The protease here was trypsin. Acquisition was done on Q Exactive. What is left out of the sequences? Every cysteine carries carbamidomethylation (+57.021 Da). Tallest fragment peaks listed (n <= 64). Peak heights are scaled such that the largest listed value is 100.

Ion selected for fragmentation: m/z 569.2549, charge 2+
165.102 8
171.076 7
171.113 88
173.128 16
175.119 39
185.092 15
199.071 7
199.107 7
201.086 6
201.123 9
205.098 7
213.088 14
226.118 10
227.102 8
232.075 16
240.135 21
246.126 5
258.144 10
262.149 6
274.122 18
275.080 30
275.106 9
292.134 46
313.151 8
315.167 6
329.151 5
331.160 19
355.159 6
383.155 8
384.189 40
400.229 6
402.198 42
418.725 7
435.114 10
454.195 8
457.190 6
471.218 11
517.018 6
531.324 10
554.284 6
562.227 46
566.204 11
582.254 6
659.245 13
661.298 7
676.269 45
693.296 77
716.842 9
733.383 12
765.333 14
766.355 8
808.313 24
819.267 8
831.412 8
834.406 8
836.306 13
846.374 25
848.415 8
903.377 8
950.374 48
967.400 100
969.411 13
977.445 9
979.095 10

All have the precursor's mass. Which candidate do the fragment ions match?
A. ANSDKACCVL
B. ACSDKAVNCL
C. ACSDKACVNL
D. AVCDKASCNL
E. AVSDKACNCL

Candidate E: AVSDKACNCL.

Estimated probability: 0.98
Ion assignments:
967.40	y8
171.11	b2
950.37	y8-NH3
292.13	y2
402.20	int(SDKA)
846.37	b8
240.14	b3-H2O
331.16	int(SDK)
274.12	y2-H2O
765.33	y6
566.20	y4
258.14	b3
313.15	int(SDK-H2O)
355.16	b4-H2O
315.17	int(DKA)
554.28	b6-H2O